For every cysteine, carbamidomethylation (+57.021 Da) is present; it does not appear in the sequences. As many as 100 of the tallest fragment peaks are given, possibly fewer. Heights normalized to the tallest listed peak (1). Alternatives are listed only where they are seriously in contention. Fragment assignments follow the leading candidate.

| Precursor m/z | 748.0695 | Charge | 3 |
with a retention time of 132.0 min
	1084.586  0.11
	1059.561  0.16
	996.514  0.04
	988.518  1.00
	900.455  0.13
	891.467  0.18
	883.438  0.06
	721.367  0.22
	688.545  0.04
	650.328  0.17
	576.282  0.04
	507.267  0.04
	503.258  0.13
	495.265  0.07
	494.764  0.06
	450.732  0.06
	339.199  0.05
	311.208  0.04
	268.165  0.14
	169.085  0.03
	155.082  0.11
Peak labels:
- GP internal, 155.082
- GPL internal, 268.165
- y9^2, 494.764
- y9^2 M+1, 495.265
- y4, 503.258
- b5, 576.282
- y5, 650.328
- y6, 721.367
- b9-17, 883.438
- y8, 891.467
- b9, 900.455
- y9, 988.518
- b10-17, 996.514
- y10, 1059.561
- b11, 1084.586
Peptide matches:
1. VANQYGPLGLAVAPGLAFAQER | probable, 90%
PTMs: none; Calculated monoisotopic mass: 2241.1906 Da; Precursor error: -1.8 ppm; Matched intensity: 91%; Backbone bonds with an ion: 9 of 21; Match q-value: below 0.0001

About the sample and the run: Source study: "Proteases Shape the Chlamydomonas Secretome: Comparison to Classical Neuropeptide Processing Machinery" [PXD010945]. Material from Chlamydomonas reinhardtii was analysed. Soluble mating secretome separated by SDS-PAGE, gel slices in-gel digested with trypsin; nanoUPLC C18 reversed-phase, 3-35% acetonitrile gradient, Orbitrap Fusion DDA; Mascot search. Digestion: trypsin. Spectrometer: Orbitrap Fusion.